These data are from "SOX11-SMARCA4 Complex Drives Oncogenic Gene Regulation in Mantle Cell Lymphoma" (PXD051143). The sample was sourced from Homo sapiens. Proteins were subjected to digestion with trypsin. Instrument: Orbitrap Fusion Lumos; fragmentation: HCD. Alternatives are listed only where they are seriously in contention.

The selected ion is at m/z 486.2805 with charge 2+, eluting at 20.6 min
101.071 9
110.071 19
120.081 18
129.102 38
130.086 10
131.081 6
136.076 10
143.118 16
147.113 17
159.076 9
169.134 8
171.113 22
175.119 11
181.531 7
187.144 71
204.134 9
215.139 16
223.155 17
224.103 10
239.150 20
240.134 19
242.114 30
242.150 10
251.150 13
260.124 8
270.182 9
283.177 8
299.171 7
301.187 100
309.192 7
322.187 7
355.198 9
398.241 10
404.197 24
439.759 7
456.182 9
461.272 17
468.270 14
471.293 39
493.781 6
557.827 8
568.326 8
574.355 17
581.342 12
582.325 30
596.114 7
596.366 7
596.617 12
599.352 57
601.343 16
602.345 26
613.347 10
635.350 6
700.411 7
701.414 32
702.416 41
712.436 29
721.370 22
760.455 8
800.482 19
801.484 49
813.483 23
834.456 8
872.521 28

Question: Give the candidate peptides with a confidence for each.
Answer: GTTIQGLPGK
Confidence in the match: 99%

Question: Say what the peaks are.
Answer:
101.071,immonium Q
129.102,y1-18
130.086,y1-17
131.081,a2
147.113,y1
159.076,b2
204.134,y2
242.114,b3-18
260.124,b3
283.177,y3-18
299.171,int(IQG)
301.187,y3
355.198,b4-18
398.241,y8-18(2+)
471.293,y5
582.325,y6-17
599.352,y6
712.436,y7
813.483,y8

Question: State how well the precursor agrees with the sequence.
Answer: A theoretical m/z of 486.2796 puts the error at +1.7 ppm.

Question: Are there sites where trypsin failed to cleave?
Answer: Missed cleavages: none.